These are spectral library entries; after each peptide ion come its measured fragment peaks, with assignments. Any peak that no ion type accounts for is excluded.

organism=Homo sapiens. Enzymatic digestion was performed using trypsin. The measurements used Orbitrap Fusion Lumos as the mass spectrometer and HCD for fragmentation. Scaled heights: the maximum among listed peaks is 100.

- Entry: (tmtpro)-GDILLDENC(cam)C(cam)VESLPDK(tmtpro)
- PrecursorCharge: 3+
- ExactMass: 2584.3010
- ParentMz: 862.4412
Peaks
peak(229.118, 2) internal-DI
peak(232.111, 5) internal-C(cam)V-28
peak(245.076, 5) internal-DE
peak(260.106, 3) internal-C(cam)V
peak(275.080, 3) internal-NC(cam)
peak(305.214, 3) whole tag
peak(321.068, 2) internal-C(cam)C(cam)
peak(332.203, 9) y3^2+
peak(342.202, 2) internal-DIL
peak(358.160, 2) internal-LDE
peak(359.119, 4) internal-DEN
peak(389.148, 3) internal-C(cam)VE
peak(451.320, 20) y1
peak(472.203, 2) internal-LDEN
peak(477.263, 9) b2
peak(519.150, 2) internal-DENC(cam)
peak(566.347, 8) y2
peak(590.347, 18) b3
peak(663.399, 100) y3
peak(675.436, 2) a4
peak(703.431, 39) b4
peak(776.483, 6) y4
peak(816.515, 40) b5
peak(931.541, 26) b6
peak(974.546, 2) y6-18
peak(992.557, 8) y6
peak(1060.583, 17) b7
peak(1091.625, 2) y7
peak(1174.626, 12) b8
peak(1306.662, 3) a9
peak(1334.657, 6) b9
peak(1494.685, 3) b10
//
Confidence in the match: 99%

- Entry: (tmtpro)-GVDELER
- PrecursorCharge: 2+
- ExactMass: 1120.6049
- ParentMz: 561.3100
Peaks
peak(112.087, 3) imm. R-17
peak(158.092, 11) y1-17
peak(175.119, 100) y1
peak(287.135, 13) y2-17
peak(304.161, 5) y2
peak(305.214, 8) whole tag
peak(362.236, 8) b1
peak(400.219, 6) y3-17
peak(417.245, 34) y3
peak(433.309, 3) a2
peak(461.305, 12) b2
peak(528.277, 8) y4-18
peak(546.288, 99) y4
peak(552.305, 5) precursor-18^2+
peak(576.331, 60) b3
peak(644.288, 6) y5-17
peak(661.314, 6) y5
peak(677.378, 9) a4
peak(705.373, 73) b4
peak(760.383, 5) y6
peak(790.463, 7) a5
peak(818.457, 31) b5
peak(919.504, 5) a6
peak(947.497, 20) b6
//
Confidence in the match: 99%

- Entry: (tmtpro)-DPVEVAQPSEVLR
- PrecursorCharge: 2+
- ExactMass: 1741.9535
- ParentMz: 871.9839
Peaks
peak(175.119, 6) y1
peak(197.129, 1) internal-PV
peak(271.177, 1) y2-17
peak(296.124, 1) internal-PSE-18
peak(305.215, 3) whole tag
peak(314.135, 2) internal-PSE
peak(326.171, 1) internal-PVE
peak(387.272, 3) y3
peak(413.203, 2) internal-PSEV
peak(420.242, 47) b1
peak(588.370, 1) a3
peak(616.364, 3) b3
peak(624.336, 1) internal-PVEVAQ
peak(683.373, 2) y6-17
peak(700.399, 8) y6
peak(745.406, 7) b4
peak(828.457, 2) y7
peak(844.475, 5) b5
peak(862.981, 3) precursor-18^2+
peak(899.495, 6) y8
peak(915.511, 5) b6
peak(998.563, 9) y9
peak(1015.576, 1) a7
peak(1043.570, 9) b7
peak(1127.604, 6) y10
peak(1226.676, 1) y11
peak(1305.718, 2) y12-18
peak(1306.702, 2) y12-17
peak(1323.726, 100) y12
peak(1438.753, 3) b11-17
//
Confidence in the match: 99%